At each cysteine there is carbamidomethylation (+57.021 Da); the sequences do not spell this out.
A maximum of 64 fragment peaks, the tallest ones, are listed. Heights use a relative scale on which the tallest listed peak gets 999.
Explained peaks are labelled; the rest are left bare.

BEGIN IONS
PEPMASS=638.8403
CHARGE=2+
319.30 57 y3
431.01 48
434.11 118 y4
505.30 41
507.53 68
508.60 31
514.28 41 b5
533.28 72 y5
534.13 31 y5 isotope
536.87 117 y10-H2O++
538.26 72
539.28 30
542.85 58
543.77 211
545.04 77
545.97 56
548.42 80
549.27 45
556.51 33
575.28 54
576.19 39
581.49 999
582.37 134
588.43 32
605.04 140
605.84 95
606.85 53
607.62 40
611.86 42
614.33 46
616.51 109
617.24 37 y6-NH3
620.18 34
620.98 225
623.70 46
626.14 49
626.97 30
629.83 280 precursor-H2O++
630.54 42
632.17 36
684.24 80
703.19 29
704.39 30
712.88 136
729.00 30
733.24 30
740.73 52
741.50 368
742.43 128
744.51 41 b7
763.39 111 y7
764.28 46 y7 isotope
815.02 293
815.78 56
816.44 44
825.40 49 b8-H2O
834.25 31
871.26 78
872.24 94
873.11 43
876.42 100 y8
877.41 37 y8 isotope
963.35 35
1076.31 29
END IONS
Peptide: VSTLLETVDSGR 99%
Modified residues: none | Source protein: Uncharacterized protein (KP509_02G017700, A0A8T2V3P0) | Species: Ceratopteris richardii | Measured neutral mass: 1275.666 Da | Order taken from the database: V1-L4, E6-T7, S10-R12

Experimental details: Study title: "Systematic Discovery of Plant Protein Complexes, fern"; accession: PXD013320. organism=Ceratopteris richardii. Experimental condition: run type: fraction series; material: frond extract; extract: native extract, size exclusion chromatography. The protease used was trypsin. Data were collected on Orbitrap Fusion. Fragment tolerance: 0.5 m/z.